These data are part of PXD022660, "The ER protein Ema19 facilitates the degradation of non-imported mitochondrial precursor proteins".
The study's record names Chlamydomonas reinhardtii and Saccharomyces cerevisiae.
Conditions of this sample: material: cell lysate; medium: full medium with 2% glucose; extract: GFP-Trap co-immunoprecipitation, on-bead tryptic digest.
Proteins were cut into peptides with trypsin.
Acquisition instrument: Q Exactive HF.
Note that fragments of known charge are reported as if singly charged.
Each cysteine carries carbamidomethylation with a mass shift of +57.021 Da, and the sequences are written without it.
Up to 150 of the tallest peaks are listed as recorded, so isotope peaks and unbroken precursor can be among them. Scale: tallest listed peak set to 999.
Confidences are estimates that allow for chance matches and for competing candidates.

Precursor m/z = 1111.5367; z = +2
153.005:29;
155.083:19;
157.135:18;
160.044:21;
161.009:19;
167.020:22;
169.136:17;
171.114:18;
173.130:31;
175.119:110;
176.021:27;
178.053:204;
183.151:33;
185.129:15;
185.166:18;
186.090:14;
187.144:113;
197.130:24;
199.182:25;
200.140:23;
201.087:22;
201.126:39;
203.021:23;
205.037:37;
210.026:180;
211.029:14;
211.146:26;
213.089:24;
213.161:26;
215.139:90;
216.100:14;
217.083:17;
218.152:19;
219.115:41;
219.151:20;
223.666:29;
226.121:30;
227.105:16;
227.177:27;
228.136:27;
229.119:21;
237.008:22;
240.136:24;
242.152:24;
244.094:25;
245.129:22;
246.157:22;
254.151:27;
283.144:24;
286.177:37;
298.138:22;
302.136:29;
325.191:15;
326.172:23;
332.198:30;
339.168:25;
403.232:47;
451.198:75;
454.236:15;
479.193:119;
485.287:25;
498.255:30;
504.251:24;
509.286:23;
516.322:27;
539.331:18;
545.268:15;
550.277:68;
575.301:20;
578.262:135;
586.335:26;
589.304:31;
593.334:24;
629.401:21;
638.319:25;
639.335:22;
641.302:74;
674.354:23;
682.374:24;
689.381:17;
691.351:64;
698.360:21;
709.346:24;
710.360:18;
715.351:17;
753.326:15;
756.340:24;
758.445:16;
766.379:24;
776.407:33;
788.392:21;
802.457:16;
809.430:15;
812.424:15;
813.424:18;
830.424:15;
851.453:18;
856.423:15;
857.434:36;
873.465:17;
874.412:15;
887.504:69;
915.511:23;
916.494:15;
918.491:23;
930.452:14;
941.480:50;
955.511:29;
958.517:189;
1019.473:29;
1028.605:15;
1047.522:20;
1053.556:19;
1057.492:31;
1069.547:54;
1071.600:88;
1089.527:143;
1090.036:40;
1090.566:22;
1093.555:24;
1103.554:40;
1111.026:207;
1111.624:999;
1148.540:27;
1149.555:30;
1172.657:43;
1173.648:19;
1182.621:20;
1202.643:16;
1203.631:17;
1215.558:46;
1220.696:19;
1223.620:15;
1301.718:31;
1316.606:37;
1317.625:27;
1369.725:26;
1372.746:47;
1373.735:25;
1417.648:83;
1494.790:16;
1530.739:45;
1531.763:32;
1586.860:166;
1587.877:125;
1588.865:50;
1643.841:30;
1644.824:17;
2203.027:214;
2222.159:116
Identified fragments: 175.12 = y1+, 246.16 = y2+, 504.25 = y4+, 641.30 = y5+, 756.34 = y6+, 1057.49 = y9+, 1215.56 = y11+, 1316.61 = y12+, 1417.65 = y13+, 1047.52 = y19++, 788.39 = b7-NH3+
Sequence: QFGIIVM[Oxidation]TTSAGIMDHEEAR - fairly confident, 90%
Molecular formula: C94H152N26O32S2
Share of listed intensity explained: 7%
Bond coverage: 10 of 19
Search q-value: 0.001
Protein match: Uncharacterized protein (CHLRE_05g234637v5, A8JE07)
Position in protein: 98-117
Order not fixed by the main ion series: F2-M7, S10-A11, G12-M14